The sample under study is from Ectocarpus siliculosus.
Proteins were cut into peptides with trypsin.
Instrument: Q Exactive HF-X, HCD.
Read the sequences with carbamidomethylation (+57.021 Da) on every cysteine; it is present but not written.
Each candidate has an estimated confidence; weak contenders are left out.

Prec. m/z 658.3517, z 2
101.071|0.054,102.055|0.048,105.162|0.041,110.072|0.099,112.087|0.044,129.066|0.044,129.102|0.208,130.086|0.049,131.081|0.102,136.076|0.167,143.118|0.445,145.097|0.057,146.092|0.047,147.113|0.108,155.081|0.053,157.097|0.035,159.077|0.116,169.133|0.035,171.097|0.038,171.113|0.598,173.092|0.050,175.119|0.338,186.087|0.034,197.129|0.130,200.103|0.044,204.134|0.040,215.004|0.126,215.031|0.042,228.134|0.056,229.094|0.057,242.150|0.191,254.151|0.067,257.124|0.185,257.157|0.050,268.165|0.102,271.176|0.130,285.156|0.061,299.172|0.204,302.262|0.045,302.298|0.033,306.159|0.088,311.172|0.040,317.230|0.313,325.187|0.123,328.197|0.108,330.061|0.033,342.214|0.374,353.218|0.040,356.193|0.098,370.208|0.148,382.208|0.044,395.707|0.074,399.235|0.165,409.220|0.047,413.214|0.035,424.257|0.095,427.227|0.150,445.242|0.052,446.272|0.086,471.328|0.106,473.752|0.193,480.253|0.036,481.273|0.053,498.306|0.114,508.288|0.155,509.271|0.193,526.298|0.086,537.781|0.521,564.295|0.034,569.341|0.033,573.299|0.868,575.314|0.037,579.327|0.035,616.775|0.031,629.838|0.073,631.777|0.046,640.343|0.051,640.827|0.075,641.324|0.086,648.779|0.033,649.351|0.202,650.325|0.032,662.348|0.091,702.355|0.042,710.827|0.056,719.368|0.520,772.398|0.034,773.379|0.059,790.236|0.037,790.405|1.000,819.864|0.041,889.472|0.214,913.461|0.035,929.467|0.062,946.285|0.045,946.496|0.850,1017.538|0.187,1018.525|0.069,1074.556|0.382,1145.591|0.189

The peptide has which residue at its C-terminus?
Residue: arginine (R).

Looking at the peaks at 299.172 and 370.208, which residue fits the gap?
The separation is 71.036, consistent with alanine (A) at residue mass 71.037.

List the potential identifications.
  GLAGAGVAGSEEK[Methyl]R (90%)

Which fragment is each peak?
internal-AG-CO at 101.071 | immonium E at 102.055 | immonium R-NH3 at 112.087 | internal-AG at 129.066 | internal-GV-CO at 129.102 | a2 at 143.118 | internal-GV at 157.097 | b2 at 171.113 | y1 at 175.119 | internal-GAG at 186.087 | internal-AGA at 200.103 | internal-AGV at 228.134 | b3 at 242.150 | internal-AGAG at 257.124 | a4 at 271.176 | internal-GAGV at 285.156 | b4 at 299.172 | y2 at 317.230 | a5 at 342.214 | b5 at 370.208 | y7^2 at 395.707 | a6 at 399.235 | b6-H2O at 409.220 | b6 at 427.227 | y8^2 at 445.242 | y3 at 446.272 | y9^2 at 473.752 | a7 at 498.306 | b7-H2O at 508.288 | y10^2 at 509.271 | b7 at 526.298 | y11^2 at 537.781 | y12-H2O^2 at 564.295 | y12^2 at 573.299 | y4 at 575.314 | b8-H2O at 579.327 | y13^2 at 629.838 | parent-H2O^2 at 649.351 | y5 at 662.348 | y6 at 719.368 | y7-H2O at 772.398 | y7-NH3 at 773.379 | y7 at 790.405 | y8 at 889.472 | y9-NH3 at 929.467 | y9 at 946.496 | y10 at 1017.538 | y11 at 1074.556 | y12 at 1145.591

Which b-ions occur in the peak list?
b2, b3, b4, b5, b6 and b7.

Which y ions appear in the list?
y1, y2, y3, y4, y5, y6, y7, y8, y9, y10, y11, y12 and y13.

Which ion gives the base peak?
Peak at m/z 790.405, assigned y7: the last 7 residues (AGSEEKR), charge 1+.